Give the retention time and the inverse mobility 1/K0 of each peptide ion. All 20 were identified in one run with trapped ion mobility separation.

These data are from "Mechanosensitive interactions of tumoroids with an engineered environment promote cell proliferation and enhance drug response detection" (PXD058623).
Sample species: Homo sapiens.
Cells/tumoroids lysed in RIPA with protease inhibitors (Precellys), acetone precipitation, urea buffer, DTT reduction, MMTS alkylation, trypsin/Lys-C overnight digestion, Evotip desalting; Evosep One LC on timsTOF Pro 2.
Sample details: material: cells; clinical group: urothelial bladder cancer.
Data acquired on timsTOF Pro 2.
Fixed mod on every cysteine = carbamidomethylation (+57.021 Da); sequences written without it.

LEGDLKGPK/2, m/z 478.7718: 8.5 min, 1/K0 0.814
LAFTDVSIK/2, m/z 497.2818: 29.1 min, 1/K0 0.809
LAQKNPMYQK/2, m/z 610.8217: 8.3 min, 1/K0 0.913
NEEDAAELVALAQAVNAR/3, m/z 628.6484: 38.9 min, 1/K0 0.910
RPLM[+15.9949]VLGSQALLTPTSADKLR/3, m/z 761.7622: 29.4 min, 1/K0 1.015
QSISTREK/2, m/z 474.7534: 7.5 min, 1/K0 0.785
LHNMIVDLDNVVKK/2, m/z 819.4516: 28.6 min, 1/K0 1.078
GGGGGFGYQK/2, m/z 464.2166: 10.3 min, 1/K0 0.763
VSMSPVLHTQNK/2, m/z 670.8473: 14.2 min, 1/K0 0.947
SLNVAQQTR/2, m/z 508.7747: 10.0 min, 1/K0 0.812
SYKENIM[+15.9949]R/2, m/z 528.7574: 6.8 min, 1/K0 0.823
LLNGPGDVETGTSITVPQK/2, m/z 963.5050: 26.6 min, 1/K0 1.094
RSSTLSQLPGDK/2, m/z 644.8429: 11.6 min, 1/K0 0.902
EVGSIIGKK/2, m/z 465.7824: 10.5 min, 1/K0 0.791
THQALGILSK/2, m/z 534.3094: 16.4 min, 1/K0 0.851
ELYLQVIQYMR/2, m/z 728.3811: 39.5 min, 1/K0 0.950
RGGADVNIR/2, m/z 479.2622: 7.6 min, 1/K0 0.784
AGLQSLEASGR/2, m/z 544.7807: 17.2 min, 1/K0 0.834
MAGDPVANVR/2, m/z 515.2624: 14.5 min, 1/K0 0.816
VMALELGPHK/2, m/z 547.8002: 21.4 min, 1/K0 0.856